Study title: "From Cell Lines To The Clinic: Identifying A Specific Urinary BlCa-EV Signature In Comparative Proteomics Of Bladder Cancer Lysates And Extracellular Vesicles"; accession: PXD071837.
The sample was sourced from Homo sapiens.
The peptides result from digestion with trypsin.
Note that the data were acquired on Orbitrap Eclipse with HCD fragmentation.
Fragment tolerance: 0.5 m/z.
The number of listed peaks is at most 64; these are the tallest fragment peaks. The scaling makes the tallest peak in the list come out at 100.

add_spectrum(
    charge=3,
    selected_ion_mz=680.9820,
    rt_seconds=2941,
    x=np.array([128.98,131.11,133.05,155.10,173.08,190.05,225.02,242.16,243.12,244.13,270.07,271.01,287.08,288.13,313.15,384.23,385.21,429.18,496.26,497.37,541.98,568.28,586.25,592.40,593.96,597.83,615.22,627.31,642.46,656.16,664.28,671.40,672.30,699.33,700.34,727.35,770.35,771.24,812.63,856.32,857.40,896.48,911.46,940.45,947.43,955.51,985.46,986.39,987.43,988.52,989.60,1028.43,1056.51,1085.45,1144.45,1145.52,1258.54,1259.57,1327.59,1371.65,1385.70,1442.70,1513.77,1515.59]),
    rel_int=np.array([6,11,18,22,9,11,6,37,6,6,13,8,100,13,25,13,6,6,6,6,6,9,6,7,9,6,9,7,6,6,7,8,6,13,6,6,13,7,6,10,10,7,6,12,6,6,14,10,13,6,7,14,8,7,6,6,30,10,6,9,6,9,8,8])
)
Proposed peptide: LQAALDDEEAGGRPAMEPGN, 99%
Modified residues: none
Precursor mass error: +1.1 ppm
Protein: Heterogeneous nuclear ribonucleoprotein U (HNRNPU, Q00839)
Species: Homo sapiens
Specificity: one end was not made by the enzyme
Residues the ladder does not order: L1-Q2, L5-D7, E8-R13, P14-E17
Assigned peaks: 133.05 y1+ | 173.08 y2-NH3+ | 190.05 y2+ | 225.02 b2-NH3+ | 242.16 b2+ | 270.07 y3-NH3+ | 287.08 y3+ | 313.15 b3+ | 384.23 b4+ | 664.28 b13++ | 699.33 a7+ | 727.35 b7+ | 911.46 y9-NH3+ | 985.46 y10+ or b9+ | 1056.51 y11+ or b10+